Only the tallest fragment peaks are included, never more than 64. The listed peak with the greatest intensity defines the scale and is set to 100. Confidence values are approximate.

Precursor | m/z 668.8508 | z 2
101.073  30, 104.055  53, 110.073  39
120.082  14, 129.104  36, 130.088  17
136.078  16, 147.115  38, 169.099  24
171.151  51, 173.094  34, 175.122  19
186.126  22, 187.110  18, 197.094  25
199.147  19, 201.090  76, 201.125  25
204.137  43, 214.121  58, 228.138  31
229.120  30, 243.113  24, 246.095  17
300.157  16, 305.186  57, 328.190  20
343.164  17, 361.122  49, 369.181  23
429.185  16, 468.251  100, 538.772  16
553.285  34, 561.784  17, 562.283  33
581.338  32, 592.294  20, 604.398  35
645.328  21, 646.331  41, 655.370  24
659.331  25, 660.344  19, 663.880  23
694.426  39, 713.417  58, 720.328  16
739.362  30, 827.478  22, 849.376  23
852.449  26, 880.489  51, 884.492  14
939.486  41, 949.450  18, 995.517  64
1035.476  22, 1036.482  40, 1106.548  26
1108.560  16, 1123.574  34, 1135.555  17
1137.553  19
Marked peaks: y1 = 147.115 | y2 = 204.137 | y3 = 305.186 | y4 = 468.251 | y5 = 581.338 | y6 = 694.426 | y8 = 880.489 | y9 = 995.517 | y10 = 1123.574 | b2 = 214.121 | y1-H2O = 129.104 | y1-NH3 = 130.088 | y2-NH3 = 187.110 | y10-NH3 = 1106.548 | y10-H2O++ = 553.285 | b2-NH3 = 197.094 | a2 = 186.126 | int GEL = 300.157 | Imm-Q = 101.073 | Imm-Y = 136.078
Proposed peptide: VNQDGELIYTGK, probability 0.99
Chemical formula: C58H93N15O21
Share of listed intensity explained: 38%
Cleavages seen: 9 of 11
Source protein: Alpha/beta hydrolase (KII88_03340, A0AB35FYZ4)
Measured neutral mass: 1335.687 Da
Order not fixed by the main ion series: V1-N2, G5-E6

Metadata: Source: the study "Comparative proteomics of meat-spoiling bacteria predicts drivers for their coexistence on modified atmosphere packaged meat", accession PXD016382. Digestion: trypsin. Acquisition details: instrument Q Exactive HF-X, fragmentation HCD.